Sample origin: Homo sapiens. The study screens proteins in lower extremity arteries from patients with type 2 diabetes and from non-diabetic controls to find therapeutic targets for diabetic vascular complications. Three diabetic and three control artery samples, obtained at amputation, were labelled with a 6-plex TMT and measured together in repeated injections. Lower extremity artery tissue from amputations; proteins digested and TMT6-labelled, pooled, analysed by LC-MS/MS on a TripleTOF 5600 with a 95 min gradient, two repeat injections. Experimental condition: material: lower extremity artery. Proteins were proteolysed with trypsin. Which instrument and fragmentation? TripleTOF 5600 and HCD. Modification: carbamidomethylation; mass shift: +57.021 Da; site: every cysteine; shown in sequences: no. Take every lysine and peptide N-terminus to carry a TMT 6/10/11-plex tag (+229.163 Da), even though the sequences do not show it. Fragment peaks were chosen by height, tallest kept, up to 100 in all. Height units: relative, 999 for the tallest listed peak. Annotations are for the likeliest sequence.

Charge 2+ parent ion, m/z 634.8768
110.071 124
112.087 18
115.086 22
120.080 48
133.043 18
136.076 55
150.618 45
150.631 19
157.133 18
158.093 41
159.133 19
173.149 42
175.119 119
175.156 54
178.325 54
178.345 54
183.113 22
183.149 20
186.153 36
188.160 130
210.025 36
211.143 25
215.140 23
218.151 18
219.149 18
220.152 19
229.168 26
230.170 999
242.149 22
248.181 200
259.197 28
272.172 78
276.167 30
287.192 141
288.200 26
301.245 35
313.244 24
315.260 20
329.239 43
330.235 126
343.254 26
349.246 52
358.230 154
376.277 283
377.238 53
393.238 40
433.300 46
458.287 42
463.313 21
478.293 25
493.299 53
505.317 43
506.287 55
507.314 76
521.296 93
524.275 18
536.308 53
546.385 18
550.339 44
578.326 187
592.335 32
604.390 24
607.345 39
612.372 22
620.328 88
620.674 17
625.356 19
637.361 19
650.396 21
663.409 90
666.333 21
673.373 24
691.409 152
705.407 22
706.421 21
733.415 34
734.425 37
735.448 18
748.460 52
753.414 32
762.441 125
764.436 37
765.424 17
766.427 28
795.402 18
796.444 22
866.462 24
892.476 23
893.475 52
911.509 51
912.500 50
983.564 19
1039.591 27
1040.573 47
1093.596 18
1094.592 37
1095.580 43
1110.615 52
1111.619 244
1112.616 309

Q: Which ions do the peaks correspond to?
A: Imm-Y = 136.08, intact tag = 230.17, int GLA = 242.15, a1 = 259.20, b1 = 287.19, a2 = 330.24, b2 = 358.23, y1 = 376.28, a3 = 493.30, y2 = 507.31, b3 = 521.30, a5 = 663.41, b5 = 691.41, y5 = 748.46, b6 = 762.44, b7 = 893.48, y6 = 911.51

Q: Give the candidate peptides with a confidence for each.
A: GAYGLAMK, 99%

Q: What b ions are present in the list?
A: b1, b2, b3, b5, b6 and b7.